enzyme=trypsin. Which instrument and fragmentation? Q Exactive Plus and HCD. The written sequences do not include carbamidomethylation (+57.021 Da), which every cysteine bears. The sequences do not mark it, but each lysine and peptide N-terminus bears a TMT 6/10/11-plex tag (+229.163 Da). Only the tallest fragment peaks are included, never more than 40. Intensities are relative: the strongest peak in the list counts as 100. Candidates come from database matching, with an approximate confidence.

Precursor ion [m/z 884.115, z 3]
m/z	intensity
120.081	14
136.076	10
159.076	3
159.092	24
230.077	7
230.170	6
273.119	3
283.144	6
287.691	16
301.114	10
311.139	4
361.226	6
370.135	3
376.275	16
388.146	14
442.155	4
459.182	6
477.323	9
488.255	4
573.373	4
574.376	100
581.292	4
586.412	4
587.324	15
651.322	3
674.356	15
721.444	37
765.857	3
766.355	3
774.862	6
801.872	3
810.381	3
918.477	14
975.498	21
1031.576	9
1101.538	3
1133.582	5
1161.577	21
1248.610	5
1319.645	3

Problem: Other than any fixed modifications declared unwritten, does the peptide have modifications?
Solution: No.

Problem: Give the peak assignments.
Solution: 574.376 -> y3, 721.444 -> y4, 159.092 -> imm. W, 1161.577 -> b8, 975.498 -> b7, 287.691 -> y3++, 376.275 -> y1, 674.356 -> b4, 587.324 -> b3, 918.477 -> b6, 388.146 -> internal SAND, 120.081 -> imm. F, 301.114 -> internal AND, 136.076 -> imm. Y, 477.323 -> y2, 1031.576 -> y6, 230.077 -> internal ND, 230.170 -> tag ion, 283.144 -> internal FY-CO, 361.226 -> y4++, 1133.582 -> a8, 1248.610 -> b9, 311.139 -> internal FY, 159.076 -> internal SA, 273.119 -> internal SAN, 1319.645 -> b10

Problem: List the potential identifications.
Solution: ELDSPFGWSANDAFYFPTK (0.99)

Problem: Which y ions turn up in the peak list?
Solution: y1, y2, y3, y4 and y6.

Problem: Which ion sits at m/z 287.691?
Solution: The ion y3++ accounts for m/z 287.691: the last 3 residues (PTK), charge 2+.

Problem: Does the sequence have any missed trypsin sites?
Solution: There are none.

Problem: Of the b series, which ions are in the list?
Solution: b3, b4, b6, b7, b8, b9 and b10.